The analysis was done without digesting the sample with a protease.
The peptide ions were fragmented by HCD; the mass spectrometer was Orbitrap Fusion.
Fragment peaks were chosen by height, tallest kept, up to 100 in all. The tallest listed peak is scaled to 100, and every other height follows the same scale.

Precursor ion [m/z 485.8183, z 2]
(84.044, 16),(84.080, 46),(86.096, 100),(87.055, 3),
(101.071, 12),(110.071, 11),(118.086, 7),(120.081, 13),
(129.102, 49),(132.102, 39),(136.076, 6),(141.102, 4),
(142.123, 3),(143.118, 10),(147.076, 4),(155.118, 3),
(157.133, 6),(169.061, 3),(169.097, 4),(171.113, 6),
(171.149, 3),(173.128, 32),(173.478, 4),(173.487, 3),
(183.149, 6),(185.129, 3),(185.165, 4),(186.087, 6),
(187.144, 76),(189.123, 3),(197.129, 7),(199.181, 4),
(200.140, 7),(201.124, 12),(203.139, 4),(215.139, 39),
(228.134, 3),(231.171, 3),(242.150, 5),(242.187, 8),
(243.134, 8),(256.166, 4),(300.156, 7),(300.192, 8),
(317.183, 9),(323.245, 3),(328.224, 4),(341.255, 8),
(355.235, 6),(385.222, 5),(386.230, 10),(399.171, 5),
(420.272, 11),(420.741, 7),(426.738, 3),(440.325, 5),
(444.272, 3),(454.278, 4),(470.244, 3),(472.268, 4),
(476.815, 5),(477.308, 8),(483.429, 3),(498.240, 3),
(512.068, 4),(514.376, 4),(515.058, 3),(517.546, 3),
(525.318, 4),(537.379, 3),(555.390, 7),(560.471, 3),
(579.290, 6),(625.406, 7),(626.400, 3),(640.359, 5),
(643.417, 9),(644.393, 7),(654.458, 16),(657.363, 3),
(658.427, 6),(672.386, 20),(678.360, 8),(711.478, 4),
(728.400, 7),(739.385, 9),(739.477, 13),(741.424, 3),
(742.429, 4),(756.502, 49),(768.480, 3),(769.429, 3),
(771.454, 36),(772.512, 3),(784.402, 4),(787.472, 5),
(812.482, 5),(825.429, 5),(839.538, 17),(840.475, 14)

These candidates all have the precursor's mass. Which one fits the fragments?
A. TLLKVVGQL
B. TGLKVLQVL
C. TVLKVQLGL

Answer: A

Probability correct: 99%
Peak labels:
86.096,Imm-L/I
187.144,a2
756.502,y7
84.080,Imm-K-NH3
132.102,y1
215.139,b2
839.538,b8
654.458,b6
84.044,Imm-Q-NH3
739.477,y7-NH3
101.071,Imm-Q
420.272,b8²⁺
643.417,y6
317.183,y3
242.187,int. LK
477.308,p-NH3²⁺
243.134,y2-NH3
341.255,int. LKV
300.156,y3-NH3
197.129,b2-H2O
555.390,b5
186.087,int. GQ
242.150,y2-H2O
476.815,p-H2O²⁺
440.325,int. LKVV
256.166,int. VVG
711.478,b7
328.224,b3
537.379,b5-H2O